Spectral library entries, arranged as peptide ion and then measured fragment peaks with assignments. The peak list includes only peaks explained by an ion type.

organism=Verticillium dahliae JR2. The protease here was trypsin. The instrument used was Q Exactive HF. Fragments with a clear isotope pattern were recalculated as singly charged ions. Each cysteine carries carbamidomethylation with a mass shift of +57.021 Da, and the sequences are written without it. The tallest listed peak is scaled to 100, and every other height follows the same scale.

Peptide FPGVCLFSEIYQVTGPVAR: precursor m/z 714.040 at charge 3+
pic 1313.632 intensité 6 [b(11)]
pic 1150.562 intensité 39 [b(10)]
pic 1132.549 intensité 3 [b(10)-18]
pic 1037.479 intensité 49 [b(9)]
pic 990.539 intensité 21 [y(9)]
pic 973.504 intensité 3 [y(9)-17]
pic 908.433 intensité 4 [b(8)]
pic 890.417 intensité 13 [b(8)-18]
pic 827.474 intensité 34 [y(8)]
pic 821.403 intensité 7 [b(7)]
pic 810.449 intensité 10 [y(8)-17]
pic 699.415 intensité 67 [y(7)]
pic 674.334 intensité 21 [b(6)]
pic 600.348 intensité 100 [y(6)]
pic 527.265 intensité 9 [int(PGVCL)]
pic 499.299 intensité 45 [y(5)]
pic 482.272 intensité 5 [y(5)-17]
pic 442.279 intensité 15 [y(4)]
pic 421.192 intensité 3 [int(CLF)]
pic 414.179 intensité 7 [int(PGVC)]
pic 401.218 intensité 2 [b(4)]
pic 292.129 intensité 17 [int(YQ)]
pic 268.166 intensité 4 [int(PVA)]
pic 254.150 intensité 3 [int(PGV)]
pic 201.124 intensité 5 [int(VT)]
pic 197.129 intensité 3 [int(PV)]
pic 175.119 intensité 16 [y(1)]
pic 173.128 intensité 4 [int(VT-28)]
pic 169.133 intensité 3 [int(PV-28)]
pic 155.082 intensité 3 [int(PG)]
Probability: 90%

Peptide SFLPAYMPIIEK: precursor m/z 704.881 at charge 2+
pic 1061.572 intensité 100 [y(9)]
pic 964.519 intensité 29 [y(8)]
pic 893.479 intensité 36 [y(7)]
pic 730.417 intensité 17 [y(6)]
pic 673.339 intensité 12 [int(PAYMPI)]
pic 599.377 intensité 65 [y(5)]
pic 587.829 intensité 1 [y(10)(2+)]
pic 581.371 intensité 3 [y(5)-18]
pic 560.255 intensité 7 [int(PAYMP)]
pic 505.249 intensité 3 [int(YMPI)]
pic 463.203 intensité 13 [int(PAYM)]
pic 455.272 intensité 2 [int(MPII)]
pic 453.269 intensité 7 [int(PIIE)]
pic 445.244 intensité 1 [b(4)]
pic 389.239 intensité 12 [y(3)]
pic 348.190 intensité 4 [b(3)]
pic 342.184 intensité 5 [int(MPI)]
pic 332.161 intensité 31 [int(PAY)]
pic 324.227 intensité 8 [int(PII)]
pic 295.111 intensité 2 [int(YM)]
pic 282.180 intensité 1 [int(LPA)]
pic 276.156 intensité 7 [y(2)]
pic 258.145 intensité 5 [y(2)-18]
pic 243.134 intensité 1 [int(IE)]
pic 235.108 intensité 66 [b(2)]
pic 211.145 intensité 13 [int(LP)]
pic 207.113 intensité 90 [a(2)]
pic 183.149 intensité 8 [int(LP-28)]
pic 169.097 intensité 25 [int(PA)]
pic 147.113 intensité 7 [y(1)]
pic 141.102 intensité 19 [int(PA-28)]
pic 136.076 intensité 4 [imm(Y)]
pic 130.086 intensité 5 [y(1)-17]
pic 129.102 intensité 7 [y(1)-18]
pic 120.081 intensité 11 [imm(F)]
Probability: 99%

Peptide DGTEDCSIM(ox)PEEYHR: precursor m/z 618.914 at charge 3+
pic 977.419 intensité 13 [y(7)]
pic 913.413 intensité 17 [y(7)-64]
pic 830.379 intensité 100 [y(6)]
pic 747.217 intensité 4 [b(7)-18]
pic 733.318 intensité 3 [y(5)]
pic 604.282 intensité 12 [y(4)]
pic 475.241 intensité 9 [y(3)]
pic 415.693 intensité 6 [y(6)(2+)]
pic 385.139 intensité 2 [b(4)-18]
pic 348.158 intensité 2 [int(SIM(ox))]
pic 312.179 intensité 4 [y(2)]
pic 295.151 intensité 2 [y(2)-17]
pic 274.102 intensité 3 [b(3)]
pic 256.092 intensité 8 [b(3)-18]
pic 175.119 intensité 10 [y(1)]
pic 173.056 intensité 2 [b(2)]
Probability: 99%